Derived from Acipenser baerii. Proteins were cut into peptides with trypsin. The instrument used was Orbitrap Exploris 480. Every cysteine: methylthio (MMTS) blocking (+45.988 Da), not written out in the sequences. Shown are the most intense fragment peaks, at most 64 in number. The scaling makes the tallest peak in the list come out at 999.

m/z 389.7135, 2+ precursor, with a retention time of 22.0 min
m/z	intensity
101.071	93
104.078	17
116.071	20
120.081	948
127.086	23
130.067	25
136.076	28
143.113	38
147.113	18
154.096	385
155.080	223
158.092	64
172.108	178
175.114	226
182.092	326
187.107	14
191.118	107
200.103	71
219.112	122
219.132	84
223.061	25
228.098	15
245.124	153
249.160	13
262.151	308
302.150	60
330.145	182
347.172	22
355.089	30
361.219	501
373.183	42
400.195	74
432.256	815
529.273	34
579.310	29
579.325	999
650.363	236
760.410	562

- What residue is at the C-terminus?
  Residue: arginine (R).

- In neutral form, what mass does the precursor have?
  From (m/z − 1.00728) × 2 we get 777.412 Da.

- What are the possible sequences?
  QAFAVSR
Certainty: firm, 99%

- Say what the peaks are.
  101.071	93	a(1)
104.078	17	?
116.071	20	?
120.081	948	immonium F
127.086	23	?
130.067	25	?
136.076	28	?
143.113	38	?
147.113	18	?
154.096	385	?
155.080	223	?
158.092	64	y(1)-NH3
172.108	178	a(2)
175.114	226	?
182.092	326	b(2)-H2O
187.107	14	int. VS
191.118	107	int. AF-CO
200.103	71	b(2)
219.112	122	int. AF
219.132	84	?
223.061	25	?
228.098	15	?
245.124	153	y(2)-NH3
249.160	13	?
262.151	308	y(2)
302.150	60	?
330.145	182	b(3)-NH3
347.172	22	b(3)
355.089	30	?
361.219	501	y(3)
373.183	42	?
400.195	74	b(4)-H2O
432.256	815	y(4)
529.273	34	?
579.310	29	?
579.325	999	y(5)
650.363	236	y(6)
760.410	562	?

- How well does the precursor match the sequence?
  The mass error is -1.1 ppm, as the calculated m/z is 389.7139.

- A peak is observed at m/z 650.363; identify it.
  That peak, m/z 650.363, is y(6): the last 6 residues (AFAVSR), charge 1+.

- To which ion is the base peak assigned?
  The m/z 579.325 peak is y(5), meaning the last 5 residues (FAVSR), charge 1+.

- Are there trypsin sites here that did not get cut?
  None.